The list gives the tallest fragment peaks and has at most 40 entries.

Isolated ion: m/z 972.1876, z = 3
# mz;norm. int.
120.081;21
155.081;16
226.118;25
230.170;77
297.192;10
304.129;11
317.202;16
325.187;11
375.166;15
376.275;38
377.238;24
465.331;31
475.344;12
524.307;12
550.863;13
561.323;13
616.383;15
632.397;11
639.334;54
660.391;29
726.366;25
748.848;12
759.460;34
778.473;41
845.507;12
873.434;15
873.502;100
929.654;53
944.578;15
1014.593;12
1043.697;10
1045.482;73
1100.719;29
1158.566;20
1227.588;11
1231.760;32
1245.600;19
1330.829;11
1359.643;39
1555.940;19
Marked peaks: 376.275 -> y1 +K(+229.16); 475.344 -> y2 +V; 929.654 -> y4 +PK(+229.16); 465.331 -> y4^2+; 1043.697 -> y5 +N; 1100.719 -> y6 +G; 550.863 -> y6^2+; 1231.760 -> y7 +M; 616.383 -> y7^2+; 1330.829 -> y8 +V; 1555.940 -> y11 +PGA; 778.473 -> y11^2+; 377.238 -> b1 +(+229.16)-F; 524.307 -> b2 +F; 639.334 -> b3 +D; 726.366 -> b4 +S; 873.434 -> b5 +F; 1045.482 -> b7 +GD; 1158.566 -> b8 +L; 1245.600 -> b9 +S; 1359.643 -> b10 +N; 1227.588 -> b9-18; 155.081 -> int. PG; 226.118 -> int. PGA; 325.187 -> int. PGAV; 120.081 -> imm. F; 230.170 -> whole tag
Best candidate: (+229.16)-FFDSFGDLSNPGAVMGNPK(+229.16)VK(+229.16)
Reliability: secure, 99%
Mods: a TMT 6/10/11-plex tag on the N-terminus, a TMT 6/10/11-plex tag on K19 and a TMT 6/10/11-plex tag on K21; Elemental formula: C125[13C]12H211N28[15N]3O36S; Theoretical neutral mass: 2913.5667 Da; Error: -8.8 ppm; Protein match: Hemoglobin subunit beta (HBB, P02062); Position in protein: 41-61; Taxon: Equus caballus; Precursor neutral mass: 2913.541 Da; Order taken from the database: G6-D7, P11-A13, P18-K19

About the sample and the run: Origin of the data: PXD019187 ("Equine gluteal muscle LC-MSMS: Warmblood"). The biological source of the sample is Equus caballus. Sample details: strain: Warmblood; material: gluteus medius muscle; mixed groups: myofibrillar myopathy and control horses in one TMT10 set; extract: RIPA buffer protein extract, tryptic peptides. Proteins were cut into peptides with trypsin. Acquisition instrument: Q Exactive HF.